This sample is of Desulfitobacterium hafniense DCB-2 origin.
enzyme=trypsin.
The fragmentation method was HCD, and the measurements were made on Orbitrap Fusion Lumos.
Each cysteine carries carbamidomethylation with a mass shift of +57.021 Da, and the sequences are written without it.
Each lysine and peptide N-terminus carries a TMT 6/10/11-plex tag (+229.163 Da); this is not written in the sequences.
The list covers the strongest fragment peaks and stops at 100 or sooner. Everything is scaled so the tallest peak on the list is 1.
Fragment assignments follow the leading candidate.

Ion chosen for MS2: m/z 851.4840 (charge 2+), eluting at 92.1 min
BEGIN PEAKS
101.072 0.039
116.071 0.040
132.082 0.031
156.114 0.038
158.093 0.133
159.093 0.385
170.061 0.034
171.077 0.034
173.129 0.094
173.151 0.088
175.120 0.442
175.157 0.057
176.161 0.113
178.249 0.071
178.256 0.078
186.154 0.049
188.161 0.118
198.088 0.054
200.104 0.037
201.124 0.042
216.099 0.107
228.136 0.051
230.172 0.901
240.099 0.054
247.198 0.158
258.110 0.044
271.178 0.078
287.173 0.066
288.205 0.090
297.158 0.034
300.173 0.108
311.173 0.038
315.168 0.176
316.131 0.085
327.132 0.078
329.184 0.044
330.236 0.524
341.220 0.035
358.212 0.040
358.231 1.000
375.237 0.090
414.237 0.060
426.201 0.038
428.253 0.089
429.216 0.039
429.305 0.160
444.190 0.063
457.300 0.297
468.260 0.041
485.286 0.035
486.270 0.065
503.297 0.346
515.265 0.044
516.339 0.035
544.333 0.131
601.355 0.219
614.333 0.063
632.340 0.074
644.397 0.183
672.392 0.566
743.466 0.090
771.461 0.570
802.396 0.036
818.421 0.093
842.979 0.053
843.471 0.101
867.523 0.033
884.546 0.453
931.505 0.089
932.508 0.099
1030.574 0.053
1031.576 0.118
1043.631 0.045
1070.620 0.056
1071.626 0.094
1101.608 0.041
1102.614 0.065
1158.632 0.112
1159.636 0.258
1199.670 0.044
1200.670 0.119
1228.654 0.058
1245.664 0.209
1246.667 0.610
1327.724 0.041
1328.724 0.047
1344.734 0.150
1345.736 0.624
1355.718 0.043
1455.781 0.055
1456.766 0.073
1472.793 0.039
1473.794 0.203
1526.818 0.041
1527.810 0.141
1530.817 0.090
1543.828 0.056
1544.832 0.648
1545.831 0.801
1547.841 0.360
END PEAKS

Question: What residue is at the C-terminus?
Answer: Arginine, i.e. R.

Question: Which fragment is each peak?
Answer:
y1 +R: 175.12
y2 +I: 288.21
y3 +S: 375.24
y4 +Q: 503.30
y5 +E: 632.34
y6 +W: 818.42
y7 +L: 931.51
y8 +V: 1030.57
y9 +A: 1101.61
y10 +G: 1158.63
y11 +S: 1245.66
y12 +V: 1344.73
b1 +Q: 358.23
b2 +V: 457.30
b3 +S: 544.33
b4 +G: 601.36
b5 +A: 672.39
b6 +V: 771.46
b7 +L: 884.55
b8 +W: 1070.62
b9 +E: 1199.67
b10 +Q: 1327.72
y1-NH3: 158.09
y2-NH3: 271.18
y3-NH3: 358.21
y4-H2O: 485.29
y4-NH3: 486.27
y5-H2O: 614.33
b7-NH3: 867.52
a1: 330.24
a2: 429.31
a3: 516.34
a5: 644.40
a6: 743.47
internal SI-CO: 173.13
internal QS-H2O: 198.09
internal SI: 201.12
internal QS: 216.10
internal GAV: 228.14
internal EQ-H2O: 240.10
internal EQ: 258.11
internal LW: 300.17
internal QSI-H2O: 311.17
internal VSGA: 315.17
internal WE: 316.13
internal QSI: 329.18
internal GAVL: 341.22
internal LWE: 429.22
internal WEQ: 444.19
imm Q: 101.07
imm W: 159.09
tag ion: 230.17
y7 isotope: 932.51
b10 isotope: 1328.72

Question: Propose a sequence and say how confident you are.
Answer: QVSGAVLWEQSIR (99%)

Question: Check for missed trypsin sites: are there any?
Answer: No site was missed.

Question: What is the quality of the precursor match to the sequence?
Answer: m/z (calc) = 851.4779; error = +7.2 ppm.

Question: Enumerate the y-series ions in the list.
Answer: y1, y2, y3, y4, y5, y6, y7, y8, y9, y10, y11 and y12.

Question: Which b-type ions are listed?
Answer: b1, b2, b3, b4, b5, b6, b7, b8, b9 and b10.